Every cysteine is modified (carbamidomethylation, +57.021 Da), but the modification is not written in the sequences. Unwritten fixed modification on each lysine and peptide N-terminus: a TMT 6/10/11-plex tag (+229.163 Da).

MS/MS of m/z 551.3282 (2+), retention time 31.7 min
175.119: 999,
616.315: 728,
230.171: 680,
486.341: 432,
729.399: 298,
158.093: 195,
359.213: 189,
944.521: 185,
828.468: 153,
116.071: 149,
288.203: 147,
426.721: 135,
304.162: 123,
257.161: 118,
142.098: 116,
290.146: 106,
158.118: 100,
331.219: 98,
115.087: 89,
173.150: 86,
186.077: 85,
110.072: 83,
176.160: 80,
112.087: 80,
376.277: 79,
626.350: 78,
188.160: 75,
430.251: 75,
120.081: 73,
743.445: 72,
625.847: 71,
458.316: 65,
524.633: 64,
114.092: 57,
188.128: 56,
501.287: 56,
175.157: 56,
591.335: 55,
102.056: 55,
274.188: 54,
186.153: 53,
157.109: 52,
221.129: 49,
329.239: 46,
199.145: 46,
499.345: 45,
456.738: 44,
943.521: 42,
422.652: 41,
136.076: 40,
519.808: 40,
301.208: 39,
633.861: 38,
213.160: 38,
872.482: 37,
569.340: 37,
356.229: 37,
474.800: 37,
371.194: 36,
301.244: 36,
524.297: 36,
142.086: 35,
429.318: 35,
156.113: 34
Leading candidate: EAADIVVR
Estimated confidence: 99%
Modified residues: only the fixed ones
Molecular formula: C45[13C]4H85N12[15N]O15
Matched intensity: 60%
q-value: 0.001
Assigned peaks:
| m/z | ion |
|---|---|
| 175.119 | y1 |
| 274.188 | y2 |
| 486.341 | y4 |
| 743.445 | y7 |
| 359.213 | b1 |
| 430.251 | b2 |
| 501.287 | b3 |
| 616.315 | b4 |
| 729.399 | b5 |
| 828.468 | b6 |
| 157.109 | y1-H2O |
| 158.093 | y1-NH3 |
| 257.161 | y2-NH3 |
| 356.229 | y3-NH3 |
| 331.219 | a1 |
| 199.145 | int VV |
| 213.160 | int IV |
| 371.194 | int AADI |
| 102.056 | imm(E) |
| 112.087 | imm(R-NH3) |
| 230.171 | tag ion |

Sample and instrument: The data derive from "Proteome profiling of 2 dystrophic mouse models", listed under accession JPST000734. The sample analysed here came from Mus musculus. Experimental condition: strain: C57BL/6 background; material: tibialis anterior muscle; health: mixed: healthy and Duchenne muscular dystrophy models; multiplexed genotypes: wild type, mdx, mdx52 (3 mice each); fraction: IEF fraction 33. For digestion, trypsin was used. MS/MS on Q Exactive, fragmentation by HCD.